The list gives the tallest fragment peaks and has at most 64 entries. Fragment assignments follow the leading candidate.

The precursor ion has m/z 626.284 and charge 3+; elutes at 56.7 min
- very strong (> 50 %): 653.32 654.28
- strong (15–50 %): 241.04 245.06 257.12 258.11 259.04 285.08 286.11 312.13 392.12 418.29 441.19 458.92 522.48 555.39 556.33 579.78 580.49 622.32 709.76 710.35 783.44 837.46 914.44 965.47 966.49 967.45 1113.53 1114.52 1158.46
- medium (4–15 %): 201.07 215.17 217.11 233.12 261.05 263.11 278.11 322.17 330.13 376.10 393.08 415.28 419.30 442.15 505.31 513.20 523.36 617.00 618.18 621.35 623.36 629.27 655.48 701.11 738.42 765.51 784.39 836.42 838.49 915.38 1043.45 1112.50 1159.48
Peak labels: y4 at 418.29 | y5 +H at 555.39 | y6 +V at 654.28 | y7 +E at 783.44 | y8 +M at 914.44 | y9 +E at 1043.45 | y9 2+ at 522.48 | y10 +D at 1158.46 | y10 2+ at 579.78 | y11 2+ +F at 653.32 | y12 2+ +I at 709.76 | b2 +EA at 201.07 | b3 +E at 330.13 | b3-H2O at 312.13 | b4-H2O at 441.19 | y7-H2O or y13-H2O 2+ at 765.51 | y4 iso1 at 419.30 | b4-H2O iso1 at 442.15 | y5 iso1 at 556.33 | y7 iso1 at 784.39 | y8 iso1 at 915.38 | y10 iso1 at 1159.48
Suggested sequence: EAEEIFDEMEVHGVSR
How sure: 99%
Mods: none
Elemental formula: C79H121N21O30S
Calculated monoisotopic mass: 1875.8309 Da
Backbone bonds with an ion: 11 of 15
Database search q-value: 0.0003

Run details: In terms of species, the sample is from Arabidopsis thaliana. Conditions of this sample: genotype: DCS5 overexpression (YFP tag); treatment: immunoprecipitation bait DCS5 (YFP tag). For digestion, trypsin was used. Acquired on Orbitrap Fusion with HCD. Fragment tolerance: 0.5 m/z.